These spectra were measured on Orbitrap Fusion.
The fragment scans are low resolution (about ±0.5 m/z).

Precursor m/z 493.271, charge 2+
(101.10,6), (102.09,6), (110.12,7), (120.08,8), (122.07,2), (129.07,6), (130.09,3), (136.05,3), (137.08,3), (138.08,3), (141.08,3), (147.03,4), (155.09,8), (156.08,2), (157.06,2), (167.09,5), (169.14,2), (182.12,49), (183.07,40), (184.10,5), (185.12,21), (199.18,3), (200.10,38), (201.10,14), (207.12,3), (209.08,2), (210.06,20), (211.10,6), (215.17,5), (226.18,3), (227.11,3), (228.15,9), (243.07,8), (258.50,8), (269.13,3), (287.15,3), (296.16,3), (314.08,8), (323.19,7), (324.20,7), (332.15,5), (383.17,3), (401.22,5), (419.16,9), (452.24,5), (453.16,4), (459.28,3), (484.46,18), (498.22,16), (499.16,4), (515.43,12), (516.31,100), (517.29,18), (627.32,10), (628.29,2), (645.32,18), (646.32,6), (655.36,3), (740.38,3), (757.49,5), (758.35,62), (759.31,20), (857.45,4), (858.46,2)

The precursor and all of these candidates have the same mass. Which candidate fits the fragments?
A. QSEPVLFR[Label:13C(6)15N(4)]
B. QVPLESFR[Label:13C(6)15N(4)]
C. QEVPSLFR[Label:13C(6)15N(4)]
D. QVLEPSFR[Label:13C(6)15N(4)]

Option D. Totals of matched b and y ions: 3 for A, 6 for B, 4 for C and 10 for D.

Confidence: very strong, 99%
Peak identities:
y1 +R[Label:13C(6)15N(4)]	185.12
y2 +F	332.15
y3 +S	419.16
y4 +P	516.31
y5 +E	645.32
y6 +L	758.35
y7 +V	857.45
b2 +QV	228.15
y1-H2O	167.09
y3-H2O	401.22
y4-H2O	498.22
y5-H2O	627.32
y6-H2O	740.38
b2-H2O	210.06
b4-H2O	452.24
a1	101.10
a2	200.10
p-H2O++	484.46
imm(F)	120.08
y4 isotope	517.29
y5 isotope	646.32
y6 isotope	759.31
y7 isotope	858.46